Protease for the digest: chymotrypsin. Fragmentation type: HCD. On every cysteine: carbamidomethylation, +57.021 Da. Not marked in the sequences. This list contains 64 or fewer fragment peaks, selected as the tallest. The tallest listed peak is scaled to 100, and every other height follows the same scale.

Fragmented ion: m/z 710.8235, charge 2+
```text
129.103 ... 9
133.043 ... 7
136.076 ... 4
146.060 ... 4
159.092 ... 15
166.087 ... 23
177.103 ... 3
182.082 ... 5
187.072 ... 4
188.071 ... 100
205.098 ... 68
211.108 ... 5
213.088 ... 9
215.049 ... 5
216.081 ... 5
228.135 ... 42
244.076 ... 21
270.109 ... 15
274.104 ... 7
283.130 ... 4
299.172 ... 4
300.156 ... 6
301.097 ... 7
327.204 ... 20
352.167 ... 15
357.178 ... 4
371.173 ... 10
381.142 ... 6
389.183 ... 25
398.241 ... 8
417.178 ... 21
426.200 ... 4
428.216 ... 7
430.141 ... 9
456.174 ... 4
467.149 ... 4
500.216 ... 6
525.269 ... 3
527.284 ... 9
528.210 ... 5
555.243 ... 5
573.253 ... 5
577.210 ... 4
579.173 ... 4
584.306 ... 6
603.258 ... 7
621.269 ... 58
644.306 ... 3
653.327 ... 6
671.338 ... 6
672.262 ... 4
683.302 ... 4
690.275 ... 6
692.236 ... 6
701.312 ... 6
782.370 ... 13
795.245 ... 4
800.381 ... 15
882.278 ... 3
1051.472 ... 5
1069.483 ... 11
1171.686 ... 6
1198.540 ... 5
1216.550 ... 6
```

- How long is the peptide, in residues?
  13 residues in total.

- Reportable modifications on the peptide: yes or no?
  None to report.

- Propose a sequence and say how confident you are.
  VQVAEGSEPDGFW
Posterior probability: 99%

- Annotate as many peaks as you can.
  205.10 [y1] | 621.27 [y5] | 228.14 [b2] | 417.18 [internal-PDGF] | 327.20 [b3] | 352.17 [y2] | 800.38 [b8] | 270.11 [internal-PDG] | 159.09 [immonium W] | 782.37 [b8-H2O] | 1069.48 [b11] | 213.09 [internal-PD] | 527.28 [b5] | 398.24 [b4] | 603.26 [y5-H2O] | 274.10 [internal-EGS] | 428.22 [internal-QVAE] | 671.34 [b7] | 300.16 [internal-VAE] | 584.31 [b6] | 653.33 [b7-H2O] | 1216.55 [b12] | 211.11 [b2-NH3] | 1198.54 [b12-H2O] | 1051.47 [b11-H2O] | 357.18 [internal-VAEG] | 299.17 [internal-QVA] | 187.07 [internal-EG]

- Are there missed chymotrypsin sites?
  1, C-terminal to F12.